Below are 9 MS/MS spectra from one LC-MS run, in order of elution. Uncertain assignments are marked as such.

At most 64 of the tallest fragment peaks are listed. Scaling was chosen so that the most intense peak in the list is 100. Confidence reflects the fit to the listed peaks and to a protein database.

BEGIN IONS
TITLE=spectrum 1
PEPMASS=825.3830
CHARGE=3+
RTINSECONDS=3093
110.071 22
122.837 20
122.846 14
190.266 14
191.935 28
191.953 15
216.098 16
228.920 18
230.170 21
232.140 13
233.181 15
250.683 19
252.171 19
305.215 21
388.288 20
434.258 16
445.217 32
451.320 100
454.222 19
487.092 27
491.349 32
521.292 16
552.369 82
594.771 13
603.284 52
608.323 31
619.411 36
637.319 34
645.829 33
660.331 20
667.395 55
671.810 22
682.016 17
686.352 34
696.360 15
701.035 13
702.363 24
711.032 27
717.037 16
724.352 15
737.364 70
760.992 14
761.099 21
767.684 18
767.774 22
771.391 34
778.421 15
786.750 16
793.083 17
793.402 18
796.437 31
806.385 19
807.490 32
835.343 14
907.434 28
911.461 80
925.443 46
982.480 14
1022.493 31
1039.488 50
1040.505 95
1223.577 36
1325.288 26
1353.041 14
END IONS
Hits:
* [TMTpro]-ESSESTNTT[Phospho]IEDEDTK[TMTpro], probability 0.45
* [TMTpro]-ESSESTNT[Phospho]TIEDEDTK[TMTpro], probability 0.45
Protein: Calcium/calmodulin-dependent protein kinase type II subunit alpha (Camk2a, P11798)
Peak assignments (best match): 451.32 (y1); 1040.51 (y6); 552.37 (y2); 911.46 (y5); 737.36 (b4); 667.40 (y3); 1039.49 (b7); 925.44 (b6); 1223.58 (b9-H3PO4); 796.44 (y4); 1022.49 (y6-H2O); 608.32 (b3); 907.43 (b6-H2O); 305.22 (intact tag); 806.39 (b5-H2O); 434.26 (b1); 216.10 (int(TN)); 521.29 (b2); 778.42 (y4-H2O)

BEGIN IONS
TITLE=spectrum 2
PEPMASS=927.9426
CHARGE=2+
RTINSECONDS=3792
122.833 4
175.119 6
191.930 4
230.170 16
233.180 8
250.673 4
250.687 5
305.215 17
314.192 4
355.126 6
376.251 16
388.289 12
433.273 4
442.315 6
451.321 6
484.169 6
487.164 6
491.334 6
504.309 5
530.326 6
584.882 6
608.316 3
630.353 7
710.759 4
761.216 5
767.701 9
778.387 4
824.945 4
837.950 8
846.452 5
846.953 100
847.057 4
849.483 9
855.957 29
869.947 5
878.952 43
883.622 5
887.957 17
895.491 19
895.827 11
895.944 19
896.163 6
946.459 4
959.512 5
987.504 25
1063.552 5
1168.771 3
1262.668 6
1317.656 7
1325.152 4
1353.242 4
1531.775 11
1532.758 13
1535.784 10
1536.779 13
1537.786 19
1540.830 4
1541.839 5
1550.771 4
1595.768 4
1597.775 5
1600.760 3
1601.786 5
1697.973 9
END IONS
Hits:
* [TMTpro]-AGAGS[Phospho]ATLSM[Oxidation]AYAGAR, probability 0.65
* [TMTpro]-AGAGSAT[Phospho]LSM[Oxidation]AYAGAR, probability 0.15
* [TMTpro]-AGAGSATLS[Phospho]M[Oxidation]AYAGAR, probability 0.10
Protein: Malate dehydrogenase, mitochondrial (Mdh2, P08249)
Peak assignments (best match): 878.95 (p-H3PO4²⁺); 895.94 (p-CH4SO²⁺); 305.22 (intact tag); 376.25 (b1); 630.35 (b5-H3PO4); 175.12 (y1); 1063.55 (y11-CH4SO); 504.31 (b3); 778.39 (y8-CH4SO); 433.27 (b2); 608.32 (y6)

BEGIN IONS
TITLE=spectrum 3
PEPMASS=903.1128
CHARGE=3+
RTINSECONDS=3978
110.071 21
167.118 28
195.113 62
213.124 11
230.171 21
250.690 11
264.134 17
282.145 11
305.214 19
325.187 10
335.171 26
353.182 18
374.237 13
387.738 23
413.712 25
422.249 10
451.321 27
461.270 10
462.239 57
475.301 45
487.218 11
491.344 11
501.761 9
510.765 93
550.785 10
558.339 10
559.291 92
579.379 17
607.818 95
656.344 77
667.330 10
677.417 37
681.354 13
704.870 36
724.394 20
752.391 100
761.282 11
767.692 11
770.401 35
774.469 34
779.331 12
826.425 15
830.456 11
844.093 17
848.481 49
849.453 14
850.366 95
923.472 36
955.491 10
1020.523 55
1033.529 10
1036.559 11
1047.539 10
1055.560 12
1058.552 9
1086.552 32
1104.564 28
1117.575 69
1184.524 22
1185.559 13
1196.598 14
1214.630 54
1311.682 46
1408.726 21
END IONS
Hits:
* [TMTpro]-S[Phospho]SYGAPPSAPPPPPPPPPQGGSQR, probability 0.90
* [TMTpro]-SS[Phospho]YGAPPSAPPPPPPPPPQGGSQR, probability 0.05
Bonds covered: 9 of 23
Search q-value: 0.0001
Protein: Transmembrane protein 121B (Tmem121b, Q99MX7)
Peak assignments (best match): 752.39 (b5-H3PO4); 850.37 (b5); 607.82 (y12²⁺); 510.77 (y10²⁺); 559.29 (y11²⁺); 656.34 (y13²⁺); 1117.58 (y11); 195.11 (int(PP)); 462.24 (y9²⁺); 1020.52 (y10); 1214.63 (y12); 1311.68 (y13); 704.87 (y14²⁺); 923.47 (y9); 1104.56 (b9-H3PO4); 167.12 (int(PP-CO)); 413.71 (y8²⁺); 1184.52 (b9-H2O); 1408.73 (y14); 305.21 (intact tag); 353.18 (int(APPS)); 264.13 (int(PPS-H2O)); 826.43 (y8); 681.35 (b4-H3PO4); 779.33 (b4); 282.15 (int(PPS)); 461.27 (b2-H3PO4); 1033.53 (b8-H3PO4); 501.76 (y10-H2O²⁺)

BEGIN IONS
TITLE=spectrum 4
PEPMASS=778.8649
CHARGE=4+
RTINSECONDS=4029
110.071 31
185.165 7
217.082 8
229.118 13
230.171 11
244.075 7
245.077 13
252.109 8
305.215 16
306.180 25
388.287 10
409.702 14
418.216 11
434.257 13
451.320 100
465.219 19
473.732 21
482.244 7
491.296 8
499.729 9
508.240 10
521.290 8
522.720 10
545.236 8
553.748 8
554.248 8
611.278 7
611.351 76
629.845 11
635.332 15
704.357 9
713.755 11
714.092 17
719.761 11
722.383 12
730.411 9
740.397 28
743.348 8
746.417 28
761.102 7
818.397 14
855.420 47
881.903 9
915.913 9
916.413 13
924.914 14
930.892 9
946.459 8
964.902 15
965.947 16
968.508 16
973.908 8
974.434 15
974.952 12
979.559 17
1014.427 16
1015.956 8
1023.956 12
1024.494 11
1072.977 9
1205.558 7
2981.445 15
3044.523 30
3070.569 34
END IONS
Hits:
* [TMTpro]-ESNS[Phospho]NQC[Carbamidomethyl]VYAAHNSVVIDEC[Carbamidomethyl]K[TMTpro], probability 0.99
Bonds covered: 9 of 20
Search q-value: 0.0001
Peak assignments: 451.32 (y1); 611.35 (y2); 855.42 (y4); 110.07 (Imm-H); 740.40 (y3); 306.18 (y2²⁺); 305.22 (intact tag); 968.51 (y5); 1014.43 (b15-H2O²⁺); 964.90 (b14-H2O²⁺); 635.33 (b3); 924.91 (b14-H3PO4²⁺); 818.40 (b5-H3PO4); 245.08 (int(DE)); 229.12 (int(ID)); 434.26 (b1); 722.38 (y3-H2O); 704.36 (b4-H3PO4); 1072.98 (b16²⁺); 252.11 (int(HN)); 217.08 (int(DE-CO)); 521.29 (b2); 946.46 (b6-H3PO4); 973.91 (b14²⁺); 1205.56 (b8-H3PO4)

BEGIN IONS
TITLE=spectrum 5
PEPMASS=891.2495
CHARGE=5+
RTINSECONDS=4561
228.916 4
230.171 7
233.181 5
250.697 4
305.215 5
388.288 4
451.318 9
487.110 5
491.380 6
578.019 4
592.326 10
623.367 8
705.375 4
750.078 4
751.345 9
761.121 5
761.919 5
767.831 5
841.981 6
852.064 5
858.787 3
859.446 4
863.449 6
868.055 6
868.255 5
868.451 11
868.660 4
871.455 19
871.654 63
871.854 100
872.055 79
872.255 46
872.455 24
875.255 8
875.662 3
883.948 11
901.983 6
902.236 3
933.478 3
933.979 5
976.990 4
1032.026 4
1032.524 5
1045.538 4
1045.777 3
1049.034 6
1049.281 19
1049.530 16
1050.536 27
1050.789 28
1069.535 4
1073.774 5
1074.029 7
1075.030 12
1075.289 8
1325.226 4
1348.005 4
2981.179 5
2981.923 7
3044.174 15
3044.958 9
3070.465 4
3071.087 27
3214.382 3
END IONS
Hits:
* [TMTpro]-ESDDK[TMTpro]PEIEDVGS[Phospho]DEEEEEK[TMTpro]K[TMTpro]DGDK[TMTpro], probability 0.90
Bonds covered: 10 of 24
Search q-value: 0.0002
Protein: Heat shock protein HSP 90-alpha (Hsp90aa1, P07901)
Peak assignments: 871.85 (p-H3PO4⁵⁺ iso1); 872.06 (p-H3PO4⁵⁺ iso2); 871.65 (p-H3PO4⁵⁺); 872.26 (p-H3PO4⁵⁺ iso3); 883.95 (b10²⁺); 592.33 (b5²⁺); 751.35 (b4); 451.32 (y1); 623.37 (y3); 933.98 (b11²⁺ iso1); 305.22 (intact tag); 761.92 (b8²⁺); 750.08 (y11³⁺); 578.02 (y7³⁺); 705.38 (b7²⁺); 933.48 (b11²⁺)

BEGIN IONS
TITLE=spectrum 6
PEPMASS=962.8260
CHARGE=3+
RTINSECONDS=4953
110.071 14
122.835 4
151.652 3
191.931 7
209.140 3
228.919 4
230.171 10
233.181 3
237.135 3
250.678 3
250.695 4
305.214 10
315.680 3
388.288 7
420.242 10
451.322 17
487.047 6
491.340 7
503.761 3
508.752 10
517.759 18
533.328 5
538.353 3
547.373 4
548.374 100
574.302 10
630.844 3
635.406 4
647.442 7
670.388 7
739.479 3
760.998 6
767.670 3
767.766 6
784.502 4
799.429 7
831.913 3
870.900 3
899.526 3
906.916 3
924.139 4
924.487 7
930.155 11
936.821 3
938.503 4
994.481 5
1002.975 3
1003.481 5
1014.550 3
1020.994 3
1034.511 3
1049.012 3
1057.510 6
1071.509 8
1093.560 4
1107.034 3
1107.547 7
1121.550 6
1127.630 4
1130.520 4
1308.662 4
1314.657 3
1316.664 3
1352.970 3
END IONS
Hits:
* [TMTpro]-DLHES[Phospho]SFSLSGSQIDDHVPK[TMTpro], probability 0.25
* [TMTpro]-DLHESS[Phospho]FSLSGSQIDDHVPK[TMTpro], probability 0.20
* [TMTpro]-DLHESSFS[Phospho]LSGSQIDDHVPK[TMTpro], probability 0.15
* [TMTpro]-DLHESSFSLS[Phospho]GSQIDDHVPK[TMTpro], probability 0.15
Peak assignments (best match): 548.37 (y2); 451.32 (y1); 110.07 (Imm-H); 930.16 (p-H3PO4³⁺); 420.24 (b1); 305.21 (intact tag); 1071.51 (b17-H3PO4²⁺); 647.44 (y3); 799.43 (b4); 670.39 (b3); 1003.48 (b16-H3PO4²⁺ iso1); 533.33 (b2); 1127.63 (y7); 784.50 (y4); 1014.55 (y6); 237.14 (int(HV)); 899.53 (y5); 209.14 (int(HV-CO)); 1002.98 (b16-H3PO4²⁺)

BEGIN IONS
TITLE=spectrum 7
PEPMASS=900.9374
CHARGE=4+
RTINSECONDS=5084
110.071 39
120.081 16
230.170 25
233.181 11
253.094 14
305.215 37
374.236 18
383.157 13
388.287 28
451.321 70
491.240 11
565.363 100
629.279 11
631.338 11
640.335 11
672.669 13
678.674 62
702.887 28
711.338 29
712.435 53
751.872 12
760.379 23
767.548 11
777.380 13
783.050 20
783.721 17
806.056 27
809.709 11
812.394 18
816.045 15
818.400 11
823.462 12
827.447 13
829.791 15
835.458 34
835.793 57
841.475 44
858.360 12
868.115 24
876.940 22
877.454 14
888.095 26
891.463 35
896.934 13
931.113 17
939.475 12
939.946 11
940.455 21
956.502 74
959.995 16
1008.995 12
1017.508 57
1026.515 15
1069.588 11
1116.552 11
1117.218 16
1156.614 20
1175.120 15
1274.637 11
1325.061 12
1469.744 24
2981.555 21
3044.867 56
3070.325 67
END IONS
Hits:
* [TMTpro]-S[Phospho]QEEPK[TMTpro]DTFEHDPSESIDEFNK[TMTpro], probability 0.99
Bonds covered: 12 of 21
Protein: Bcl-2-associated transcription factor 1 (Bclaf1, Q8K019)
Peak assignments: 565.36 (y2); 956.50 (y5); 451.32 (y1); 1017.51 (b12-H3PO4²⁺); 712.44 (y3); 841.48 (y4); 110.07 (Imm-H); 305.22 (intact tag); 891.46 (b10-H3PO4²⁺); 711.34 (b12³⁺); 702.89 (b7-H3PO4²⁺); 1469.74 (y10); 760.38 (b4-H3PO4); 940.46 (b10²⁺); 1156.61 (y7); 120.08 (Imm-F); 960.00 (b11-H3PO4²⁺); 253.09 (int(HD)); 1009.00 (b11²⁺); 858.36 (b4); 751.87 (b7²⁺); 823.46 (y4-H2O); 939.48 (y5-NH3); 631.34 (b3-H3PO4); 1069.59 (y6); 629.28 (int(PSESID))

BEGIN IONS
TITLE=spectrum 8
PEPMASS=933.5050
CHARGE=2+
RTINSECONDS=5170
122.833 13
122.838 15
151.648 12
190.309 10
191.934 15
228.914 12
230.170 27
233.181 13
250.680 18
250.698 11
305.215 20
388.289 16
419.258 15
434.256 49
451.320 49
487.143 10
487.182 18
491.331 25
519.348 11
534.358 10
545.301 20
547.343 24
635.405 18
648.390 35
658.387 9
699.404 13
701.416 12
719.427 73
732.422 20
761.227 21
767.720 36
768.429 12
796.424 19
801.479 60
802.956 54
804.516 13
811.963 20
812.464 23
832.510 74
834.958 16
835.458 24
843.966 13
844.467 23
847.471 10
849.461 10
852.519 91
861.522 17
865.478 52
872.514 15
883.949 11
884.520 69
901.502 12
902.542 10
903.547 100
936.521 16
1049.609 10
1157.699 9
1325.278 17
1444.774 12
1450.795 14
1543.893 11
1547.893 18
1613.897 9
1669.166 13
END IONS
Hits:
* [TMTpro]-EITALAPS[Phospho]TM[Oxidation]K[TMTpro], probability 0.98
Bonds covered: 8 of 10
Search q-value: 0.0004
Peak assignments: 903.55 (b6); 832.51 (b5); 719.43 (b4); 884.52 (p-H3PO4²⁺); 865.48 (y5-H3PO4); 434.26 (b1); 451.32 (y1); 648.39 (b3); 547.34 (b2); 305.22 (intact tag); 635.41 (y3-CH4SO); 936.52 (y6-H3PO4); 804.52 (a5); 699.40 (y3); 701.42 (b4-H2O); 901.50 (p-CH4SO²⁺); 768.43 (y4-H3PO4); 519.35 (a2); 534.36 (y2-CH4SO)

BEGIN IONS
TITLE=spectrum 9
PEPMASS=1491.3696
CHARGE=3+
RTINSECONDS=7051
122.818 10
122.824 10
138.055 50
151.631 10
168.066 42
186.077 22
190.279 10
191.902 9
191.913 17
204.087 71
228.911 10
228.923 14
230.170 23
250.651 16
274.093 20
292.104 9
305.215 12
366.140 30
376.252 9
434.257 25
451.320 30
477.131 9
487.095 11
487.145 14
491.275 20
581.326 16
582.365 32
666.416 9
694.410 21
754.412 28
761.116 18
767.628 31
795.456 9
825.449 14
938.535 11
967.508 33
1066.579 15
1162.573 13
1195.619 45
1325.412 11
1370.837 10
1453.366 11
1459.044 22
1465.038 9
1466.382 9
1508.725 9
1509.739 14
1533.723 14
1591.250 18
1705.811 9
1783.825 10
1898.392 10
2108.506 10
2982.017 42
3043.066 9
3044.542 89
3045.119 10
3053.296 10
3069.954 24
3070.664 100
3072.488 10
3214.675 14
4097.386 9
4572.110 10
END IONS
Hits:
* [TMTpro]-EFITGDVEPTDAESAWHS[Phospho]ENEEEDK[TMTpro]LAGDMK[TMTpro], probability 0.45
* [TMTpro]-EFITGDVEPTDAES[Phospho]AWHSENEEEDK[TMTpro]LAGDMK[TMTpro], probability 0.40
Protein: Nucleosome assembly protein 1-like 4 (Nap1l4, Q78ZA7)
Peak assignments (best match): 1195.62 (b8); 967.51 (b6); 582.37 (y2); 451.32 (y1); 754.41 (y4); 434.26 (b1); 694.41 (b3); 581.33 (b2); 1066.58 (b7); 825.45 (y5); 305.22 (intact tag); 938.54 (y6); 1370.84 (y7); 795.46 (b4); 666.42 (a3)

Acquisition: The sample is from Mus musculus. Sample details: material: whole brain; time: postnatal day 21; extract: phosphopeptide immunoaffinity enrichment. Proteins were digested with trypsin. Instrument: Orbitrap Fusion, HCD.